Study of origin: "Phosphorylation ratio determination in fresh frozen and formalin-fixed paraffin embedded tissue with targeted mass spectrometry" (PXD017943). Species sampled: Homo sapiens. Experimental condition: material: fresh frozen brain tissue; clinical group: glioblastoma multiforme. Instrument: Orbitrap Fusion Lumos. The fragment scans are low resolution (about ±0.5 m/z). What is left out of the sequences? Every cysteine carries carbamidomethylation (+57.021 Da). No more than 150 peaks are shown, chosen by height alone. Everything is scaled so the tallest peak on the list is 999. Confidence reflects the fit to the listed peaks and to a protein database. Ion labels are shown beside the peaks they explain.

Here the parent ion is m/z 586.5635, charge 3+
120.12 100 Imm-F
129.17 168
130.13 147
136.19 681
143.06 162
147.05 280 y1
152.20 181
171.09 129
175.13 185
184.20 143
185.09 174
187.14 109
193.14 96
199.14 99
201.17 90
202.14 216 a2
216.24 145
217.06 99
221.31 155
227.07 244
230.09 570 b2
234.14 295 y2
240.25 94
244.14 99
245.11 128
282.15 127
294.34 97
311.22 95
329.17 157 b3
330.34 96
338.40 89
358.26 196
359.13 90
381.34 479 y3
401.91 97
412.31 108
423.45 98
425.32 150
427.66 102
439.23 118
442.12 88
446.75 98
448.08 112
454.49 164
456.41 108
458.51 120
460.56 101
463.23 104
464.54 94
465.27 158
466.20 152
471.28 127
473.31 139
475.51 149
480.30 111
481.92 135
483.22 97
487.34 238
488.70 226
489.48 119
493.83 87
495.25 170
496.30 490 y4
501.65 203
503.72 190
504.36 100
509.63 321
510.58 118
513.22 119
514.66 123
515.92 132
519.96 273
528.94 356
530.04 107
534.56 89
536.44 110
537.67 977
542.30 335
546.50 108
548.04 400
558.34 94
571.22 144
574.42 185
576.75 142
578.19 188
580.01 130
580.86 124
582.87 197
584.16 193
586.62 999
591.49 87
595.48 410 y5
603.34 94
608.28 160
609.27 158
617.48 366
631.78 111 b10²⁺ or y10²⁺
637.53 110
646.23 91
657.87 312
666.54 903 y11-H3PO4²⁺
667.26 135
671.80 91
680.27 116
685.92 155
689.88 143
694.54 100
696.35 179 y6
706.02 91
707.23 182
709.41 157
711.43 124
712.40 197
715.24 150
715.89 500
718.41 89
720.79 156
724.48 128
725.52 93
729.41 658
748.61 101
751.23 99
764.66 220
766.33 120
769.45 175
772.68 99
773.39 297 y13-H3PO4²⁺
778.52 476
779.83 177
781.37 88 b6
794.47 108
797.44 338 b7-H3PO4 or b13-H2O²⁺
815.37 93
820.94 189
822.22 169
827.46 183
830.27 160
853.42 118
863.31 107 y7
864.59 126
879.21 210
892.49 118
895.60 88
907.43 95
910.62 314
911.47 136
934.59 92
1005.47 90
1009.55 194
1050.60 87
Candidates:
1. NDVS[Phospho]RENS[Phospho]TVDFSK (confidence 95%)
Modifications: phosphorylation on S4 and phosphorylation on S8 | Chemical formula: C65H106N20O33P2 | Error: -1.1 ppm | Backbone bonds with an ion: 10 of 13 | Protein: Sodium-driven chloride bicarbonate exchanger (SLC4A10, Q6U841) | Protein positions: 273-286 | Order taken from the database: N1-D2, S4-E6